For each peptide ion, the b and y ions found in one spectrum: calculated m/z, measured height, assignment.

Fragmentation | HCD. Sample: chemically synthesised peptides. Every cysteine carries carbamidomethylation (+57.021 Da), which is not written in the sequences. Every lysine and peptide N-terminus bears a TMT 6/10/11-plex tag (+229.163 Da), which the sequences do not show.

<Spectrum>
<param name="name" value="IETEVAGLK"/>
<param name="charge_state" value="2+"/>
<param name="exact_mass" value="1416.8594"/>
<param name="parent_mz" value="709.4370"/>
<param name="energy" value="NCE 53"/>
<masses>343.254 376.276 472.297 489.360 546.381 573.345 617.418 702.387 716.487 801.456 872.493</masses>
<heights>900 490 1000 100 180 460 90 610 40 110 50</heights>
<ion>"b_1" "y_1" "b_2" "y_2" "y_3" "b_3" "y_4" "b_4" "y_5" "b_5" "b_6"</ion>
</Spectrum>

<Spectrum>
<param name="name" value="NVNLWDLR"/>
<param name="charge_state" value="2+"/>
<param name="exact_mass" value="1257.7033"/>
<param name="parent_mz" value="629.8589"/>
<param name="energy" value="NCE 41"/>
<masses>175.119 288.203 344.213 403.230 443.282 557.324 589.309 670.409 702.393 816.436 856.488 915.505 971.515</masses>
<heights>320 1000 250 20 130 320 10 150 10 20 20 20 130</heights>
<ion>"y_1" "y_2" "b_1" "y_3" "b_2" "b_3" "y_4" "b_4" "y_5" "y_6" "b_5" "y_7" "b_6"</ion>
</Spectrum>

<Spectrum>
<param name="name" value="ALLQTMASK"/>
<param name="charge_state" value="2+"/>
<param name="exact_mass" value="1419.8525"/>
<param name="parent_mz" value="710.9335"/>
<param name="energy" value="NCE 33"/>
<masses>301.207 376.276 414.291 463.308 527.375 534.345 655.434 665.385 756.482 766.433 887.522 894.492 958.559 1007.576 1045.591 1120.660</masses>
<heights>820 590 1000 380 760 510 720 410 370 860 270 760 300 750 220 520</heights>
<ion>"b_1" "y_1" "b_2" "y_2" "b_3" "y_3" "b_4" "y_4" "b_5" "y_5" "b_6" "y_6" "b_7" "y_7" "b_8" "y_8"</ion>
</Spectrum>

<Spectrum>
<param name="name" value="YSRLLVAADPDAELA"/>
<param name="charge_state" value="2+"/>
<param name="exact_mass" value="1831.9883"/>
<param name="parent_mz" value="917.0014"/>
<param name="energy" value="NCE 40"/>
<masses>203.139 393.234 480.266 516.824 552.342 609.856 636.367 658.382 715.896 749.451 751.414 815.936 862.535 961.603 1032.640 1103.677 1218.704 1430.784</masses>
<heights>60 30 20 100 70 1000 30 40 370 10 80 30 30 30 30 30 220 40</heights>
<ion>"y_2" "b_1" "b_2" "b_7++" "b_8++" "b_9++" "b_3" "b_10++" "b_11++" "b_4" "b_12++" "b_13++" "b_5" "b_6" "b_7" "b_8" "b_9" "b_11"</ion>
</Spectrum>

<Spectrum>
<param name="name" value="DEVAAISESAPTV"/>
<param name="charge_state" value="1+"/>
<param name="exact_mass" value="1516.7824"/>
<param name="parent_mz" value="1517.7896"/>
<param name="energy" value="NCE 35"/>
<masses>219.134 316.187 345.197 474.240 573.308 644.345 715.382 828.466 915.498 1044.541 1131.573 1202.610</masses>
<heights>10 70 220 510 440 790 1000 390 160 110 120 20</heights>
<ion>"y_2" "y_3" "b_1" "b_2" "b_3" "b_4" "b_5" "b_6" "b_7" "b_8" "b_9" "b_10"</ion>
</Spectrum>

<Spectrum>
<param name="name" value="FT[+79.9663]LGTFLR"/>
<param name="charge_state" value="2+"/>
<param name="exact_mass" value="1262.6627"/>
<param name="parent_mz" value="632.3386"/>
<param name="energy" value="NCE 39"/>
<masses>175.119 288.203 377.239 435.271 536.319 558.253 593.341 706.425 728.358</masses>
<heights>1000 80 370 70 70 40 310 540 40</heights>
<ion>"y_1" "y_2" "b_1" "y_3" "y_4" "b_2" "y_5" "y_6" "b_4"</ion>
</Spectrum>

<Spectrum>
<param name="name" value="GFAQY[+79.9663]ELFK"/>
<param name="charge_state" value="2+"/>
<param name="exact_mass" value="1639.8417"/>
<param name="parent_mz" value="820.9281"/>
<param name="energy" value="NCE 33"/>
<masses>287.192 376.276 434.260 505.297 523.344 633.356 636.428 765.471 876.385 1005.428 1008.500 1118.512 1136.559 1207.596 1265.581 1354.665</masses>
<heights>450 1000 720 520 540 340 330 190 140 230 150 220 50 170 150 60</heights>
<ion>"b_1" "y_1" "b_2" "b_3" "y_2" "b_4" "y_3" "y_4" "b_5" "b_6" "y_5" "b_7" "y_6" "y_7" "b_8" "y_8"</ion>
</Spectrum>

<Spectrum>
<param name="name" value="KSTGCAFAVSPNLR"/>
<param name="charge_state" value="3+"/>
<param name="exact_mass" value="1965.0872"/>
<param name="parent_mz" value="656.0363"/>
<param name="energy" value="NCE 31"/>
<masses>175.119 250.153 288.203 294.218 337.734 388.258 416.768 496.784 499.299 532.302 586.331 587.428 605.836 641.355 685.399 690.889 734.405 756.436 832.529 839.953 896.495 903.505 974.542 1063.597 1134.572 1191.594 1281.703 1292.642 1379.674</masses>
<heights>200 10 40 80 70 120 80 400 140 530 310 20 700 1000 350 440 420 430 20 150 100 300 170 60 40 90 40 40 60</heights>
<ion>"y_1" "y_4++" "y_2" "b_1++" "b_2++" "b_3++" "b_4++" "b_5++" "y_4" "b_6++" "y_5" "b_1" "b_7++" "b_8++" "y_6" "b_9++" "b_10++" "y_7" "b_4" "b_12++" "b_13++" "y_8" "y_9" "b_6" "y_10" "y_11" "b_8" "y_12" "y_13"</ion>
</Spectrum>

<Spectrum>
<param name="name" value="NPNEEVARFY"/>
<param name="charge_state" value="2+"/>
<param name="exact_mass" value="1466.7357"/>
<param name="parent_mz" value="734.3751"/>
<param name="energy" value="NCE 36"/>
<masses>182.081 329.150 344.213 441.266 485.251 555.309 562.772 570.304 643.838 655.356 684.351 784.399 813.394 912.462 913.441 983.500 1027.484 1124.537</masses>
<heights>60 130 970 50 80 130 20 380 60 270 290 220 670 220 150 160 120 1000</heights>
<ion>"y_1" "y_2" "b_1" "b_2" "y_3" "b_3" "y_9++" "b_8++" "b_9++" "y_5" "b_4" "y_6" "b_5" "b_6" "y_7" "b_7" "y_8" "y_9"</ion>
</Spectrum>

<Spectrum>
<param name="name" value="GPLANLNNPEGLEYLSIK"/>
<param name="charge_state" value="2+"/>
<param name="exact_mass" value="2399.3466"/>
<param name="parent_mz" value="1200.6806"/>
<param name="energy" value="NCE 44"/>
<masses>287.192 376.276 384.244 489.360 497.328 568.366 576.392 682.409 689.476 795.493 852.539 909.536 981.582 1023.578 1094.666 1151.687 1249.674 1280.730 1306.695 1377.783 1419.779</masses>
<heights>640 690 220 270 750 640 380 1000 150 230 130 360 60 330 20 50 20 20 40 40 20</heights>
<ion>"b_1" "y_1" "b_2" "y_2" "b_3" "b_4" "y_3" "b_5" "y_4" "b_6" "y_5" "b_7" "y_6" "b_8" "y_7" "y_8" "b_10" "y_9" "b_11" "y_10" "b_12"</ion>
</Spectrum>